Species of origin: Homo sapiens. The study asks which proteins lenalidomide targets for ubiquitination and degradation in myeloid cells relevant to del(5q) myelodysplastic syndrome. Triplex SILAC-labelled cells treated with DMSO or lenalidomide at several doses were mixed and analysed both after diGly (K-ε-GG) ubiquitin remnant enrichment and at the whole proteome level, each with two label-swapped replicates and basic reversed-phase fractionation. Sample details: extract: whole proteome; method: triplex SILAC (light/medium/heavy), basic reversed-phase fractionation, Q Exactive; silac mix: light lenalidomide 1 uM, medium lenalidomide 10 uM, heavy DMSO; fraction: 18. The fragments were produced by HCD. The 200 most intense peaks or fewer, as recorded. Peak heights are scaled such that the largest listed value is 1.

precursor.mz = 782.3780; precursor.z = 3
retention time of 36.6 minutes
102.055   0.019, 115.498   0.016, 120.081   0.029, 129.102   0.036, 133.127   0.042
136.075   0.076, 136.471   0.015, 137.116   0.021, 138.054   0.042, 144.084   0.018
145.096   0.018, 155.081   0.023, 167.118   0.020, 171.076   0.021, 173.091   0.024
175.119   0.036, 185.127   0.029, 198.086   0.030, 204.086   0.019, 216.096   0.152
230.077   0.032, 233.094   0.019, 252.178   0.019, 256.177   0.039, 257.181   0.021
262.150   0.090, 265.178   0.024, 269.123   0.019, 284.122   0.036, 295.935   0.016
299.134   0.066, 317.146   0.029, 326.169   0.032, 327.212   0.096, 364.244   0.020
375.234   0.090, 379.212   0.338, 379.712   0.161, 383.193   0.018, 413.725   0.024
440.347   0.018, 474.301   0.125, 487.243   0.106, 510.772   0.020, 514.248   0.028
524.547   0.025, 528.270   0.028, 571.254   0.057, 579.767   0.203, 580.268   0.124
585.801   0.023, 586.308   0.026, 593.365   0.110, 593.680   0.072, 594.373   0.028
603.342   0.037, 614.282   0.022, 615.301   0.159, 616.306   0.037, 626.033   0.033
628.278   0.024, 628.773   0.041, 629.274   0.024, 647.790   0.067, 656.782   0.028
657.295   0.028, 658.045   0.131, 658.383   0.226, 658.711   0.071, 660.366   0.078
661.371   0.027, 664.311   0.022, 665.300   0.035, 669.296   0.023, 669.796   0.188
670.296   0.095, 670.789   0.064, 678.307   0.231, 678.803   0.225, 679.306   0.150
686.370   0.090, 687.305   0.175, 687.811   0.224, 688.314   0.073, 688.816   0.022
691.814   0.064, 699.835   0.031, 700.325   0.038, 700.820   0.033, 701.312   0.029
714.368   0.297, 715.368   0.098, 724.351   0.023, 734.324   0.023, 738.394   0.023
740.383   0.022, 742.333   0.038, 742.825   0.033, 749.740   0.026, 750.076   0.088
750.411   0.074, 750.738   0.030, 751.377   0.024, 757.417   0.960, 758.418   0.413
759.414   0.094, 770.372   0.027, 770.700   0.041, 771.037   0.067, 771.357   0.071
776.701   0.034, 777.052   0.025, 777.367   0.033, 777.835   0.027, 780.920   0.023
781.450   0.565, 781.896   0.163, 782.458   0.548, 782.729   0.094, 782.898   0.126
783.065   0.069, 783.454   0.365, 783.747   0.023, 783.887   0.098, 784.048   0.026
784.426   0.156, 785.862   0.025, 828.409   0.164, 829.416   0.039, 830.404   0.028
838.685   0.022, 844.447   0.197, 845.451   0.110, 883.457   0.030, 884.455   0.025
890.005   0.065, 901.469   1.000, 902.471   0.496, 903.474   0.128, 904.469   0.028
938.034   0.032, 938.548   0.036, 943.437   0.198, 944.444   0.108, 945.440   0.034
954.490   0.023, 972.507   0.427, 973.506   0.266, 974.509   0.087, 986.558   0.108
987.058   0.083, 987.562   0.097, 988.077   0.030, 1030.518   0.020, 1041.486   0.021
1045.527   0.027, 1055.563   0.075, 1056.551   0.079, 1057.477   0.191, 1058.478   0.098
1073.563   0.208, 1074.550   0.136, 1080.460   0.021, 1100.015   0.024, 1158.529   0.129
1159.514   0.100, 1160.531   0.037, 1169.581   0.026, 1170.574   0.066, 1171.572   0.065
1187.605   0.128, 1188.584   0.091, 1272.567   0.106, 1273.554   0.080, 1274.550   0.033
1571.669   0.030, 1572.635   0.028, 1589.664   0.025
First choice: RVAC[Carbamidomethyl]QVNDNTNTAGSPGEVLSR (0.99)
PTMs: carbamidomethylation on C4 | Elemental formula: C93H157N33O36S | Precursor error: -2.9 ppm | Share of listed intensity explained: 60% | Backbone bonds with an ion: 20 of 21 | Protein: Transformation/transcription domain-associated protein (TRRAP, Q9Y4A5) | Organism: Homo sapiens
Fragment matches: 901.469 [y9+], 757.417 [y7+], 902.471 [y9+ 13C], 972.507 [y10+], 758.418 [y7+ 13C], 379.212 [y7++], 714.368 [b6+], 973.506 [y10+ 13C], 678.307 [b12-H2O++], 678.803 [b12-H2O++ 13C], 687.811 [b12++ 13C], 1073.563 [y11+], 579.767 [b10++], 943.437 [b8+], 844.447 [y8+], 1057.477 [b9+], 687.305 [b12++], 828.409 [b7+], 379.712 [y7++ 13C], 615.301 [b5+], 216.096 [int. NT], 679.306 [b12-H2O++ 13C2], 1158.529 [b10+], 903.474 [y9+ 13C2], 1187.605 [y12+], 474.301 [y4+], 580.268 [b10++ 13C], 845.451 [y8+ 13C], 944.444 [b8+ 13C], 487.243 [b4+], 1272.567 [b11+], 1058.478 [b9+ 13C], 715.368 [b6+ 13C], 327.212 [b3+], 375.234 [y3+], 686.370 [a6+], 262.150 [y2+], 974.509 [y10+ 13C2], 660.366 [y6+], 688.314 [b12++ 13C2], 299.134 [int. GSPG], 1170.574 [y12-NH3+], 1171.572 [y12-NH3+ 13C], 571.254 [b10-NH3++], 829.416 [b7+ 13C], 256.177 [b2+], 742.333 [b14-H2O++], 616.306 [b5+ 13C], 603.342 [y5+], 284.122 [int. PGE], 175.119 [y1+], 945.440 [b8+ 13C2], 776.701 [precursor-NH3+++], 742.825 [b14-NH3++], 230.077 [int. ND], 883.457 [y9-H2O+], 1571.669 [b15-NH3+], 198.086 [int. NT-H2O], 120.081 [b2-NH3++], 317.146 [int. TNT], 528.270 [y11-H2O++], 661.371 [y6+ 13C], 1169.581 [y12-H2O+], 884.455 [y9-H2O+ 13C], 628.278 [b11-NH3++], 173.091 [int. TA], 413.725 [y8-H2O++], 155.081 [int. PG], 954.490 [y10-H2O+], 688.816 [b12++ 13C3], 740.383 [y7-NH3+], 102.055 [imm. E], 383.193 [int. PGEV], 145.096 [int. TA-CO]